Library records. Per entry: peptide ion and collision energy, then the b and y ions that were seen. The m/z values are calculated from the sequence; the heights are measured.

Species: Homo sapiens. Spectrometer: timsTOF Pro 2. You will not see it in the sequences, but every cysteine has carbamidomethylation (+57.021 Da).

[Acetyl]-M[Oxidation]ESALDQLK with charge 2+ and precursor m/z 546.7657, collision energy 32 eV
260.1969	31	y2
319.0958	54	b2
388.2554	50	y3
406.1279	62	b3
503.2824	68	y4
616.3665	49	y5
687.4036	38	y6
774.4356	49	y7
903.4782	100	y8

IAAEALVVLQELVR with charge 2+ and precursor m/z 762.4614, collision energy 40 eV
385.2082	100	b4
456.2453	35	b5
516.3140	13	y4
569.3293	45	b6
644.3726	25	y5
668.3978	22	b7
757.4567	11	y6
856.5251	40	y7
955.5935	22	y8
1339.7944	39	y12

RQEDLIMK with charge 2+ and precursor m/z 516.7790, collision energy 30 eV
278.1533	15	y2
285.1670	24	b2
391.2374	22	y3
414.2096	13	b3
504.3214	23	y4
529.2365	39	b4
642.3206	100	b5
755.4046	50	b6
876.4495	20	y7
886.4451	20	b7

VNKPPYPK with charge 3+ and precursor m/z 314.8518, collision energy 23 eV
244.1656	23	y2
407.2289	58	y3
422.2398	45	y7(2+)
439.2664	42	b4
504.2816	79	y4
601.3344	100	y5

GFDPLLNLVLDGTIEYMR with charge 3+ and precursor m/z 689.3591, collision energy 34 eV
320.1241	27	b3
356.1783	94	y5(2+)
469.2228	42	y3
598.2654	13	y4
643.3450	68	b6
711.3494	100	y5
712.3661	14	y12(2+)
757.3879	14	b7
869.4186	47	y7
873.9766	57	y15(2+)
984.4455	27	y8

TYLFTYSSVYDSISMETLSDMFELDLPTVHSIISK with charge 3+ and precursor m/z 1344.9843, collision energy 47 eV
265.1183	88	b2
347.2289	69	y3
460.3130	47	y4
525.2708	100	b4
547.3450	79	y5
626.3184	83	b5
789.3818	59	b6
876.4138	53	b7
1094.6569	40	y10
1209.6837	57	y11

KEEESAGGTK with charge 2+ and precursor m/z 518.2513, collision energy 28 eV
305.1819	75	y3
362.2034	43	y4
387.1874	48	b3
433.2405	39	y5
516.2300	47	b4
520.2726	52	y6
603.2620	48	b5
649.3151	10	y7
674.2991	12	b6
731.3206	31	b7
778.3577	90	y8
788.3421	20	b8
889.3898	40	b9
907.4003	100	y9